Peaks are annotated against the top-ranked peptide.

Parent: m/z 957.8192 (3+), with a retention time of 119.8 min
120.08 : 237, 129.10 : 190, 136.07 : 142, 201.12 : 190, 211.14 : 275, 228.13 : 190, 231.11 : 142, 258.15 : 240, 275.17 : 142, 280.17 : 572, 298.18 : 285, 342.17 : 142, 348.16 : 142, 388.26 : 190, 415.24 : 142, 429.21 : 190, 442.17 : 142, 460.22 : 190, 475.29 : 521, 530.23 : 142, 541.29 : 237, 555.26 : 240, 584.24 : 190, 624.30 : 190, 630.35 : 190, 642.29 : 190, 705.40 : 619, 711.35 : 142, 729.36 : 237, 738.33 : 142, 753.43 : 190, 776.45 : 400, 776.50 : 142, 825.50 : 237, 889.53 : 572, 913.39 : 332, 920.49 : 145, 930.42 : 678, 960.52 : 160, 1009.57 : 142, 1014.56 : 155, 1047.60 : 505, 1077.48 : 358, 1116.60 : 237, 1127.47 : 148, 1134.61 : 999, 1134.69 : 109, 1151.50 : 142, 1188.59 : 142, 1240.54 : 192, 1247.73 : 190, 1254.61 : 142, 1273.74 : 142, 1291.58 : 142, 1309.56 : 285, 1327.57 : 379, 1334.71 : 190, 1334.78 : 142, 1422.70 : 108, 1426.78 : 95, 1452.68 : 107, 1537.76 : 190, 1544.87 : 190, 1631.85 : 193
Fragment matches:
Imm-F 120.08
Imm-Y 136.07
b2 201.12
internal-PI 211.14
internal-MV 231.11
y3-NH3 258.15
y3 275.17
internal-SPI-H2O 280.17
internal-SPI 298.18
internal-YSP 348.16
y4 388.26
internal-LAMV 415.24
y5 475.29
y7 705.40
y8 776.45
y9 889.53
b10-NH3 913.39
b10 930.42
y11 1047.60
b11 1077.48
y12-H2O 1116.60
y12 1134.61
b12 1240.54
b13-H2O 1309.56
b13 1327.57
y16 1544.87
Best match: ISEGDASGNVFYSPISISSALAMVSLGAK
Probability: 0.90
Modified residues: none
Error: -0.5 ppm
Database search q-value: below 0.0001
Measured neutral mass: 2870.436 Da

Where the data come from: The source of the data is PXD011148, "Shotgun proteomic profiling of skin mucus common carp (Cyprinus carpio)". The sample originates from Cyprinus carpio. The proteins had been digested by trypsin. Mass spectrometer used: TripleTOF 5600.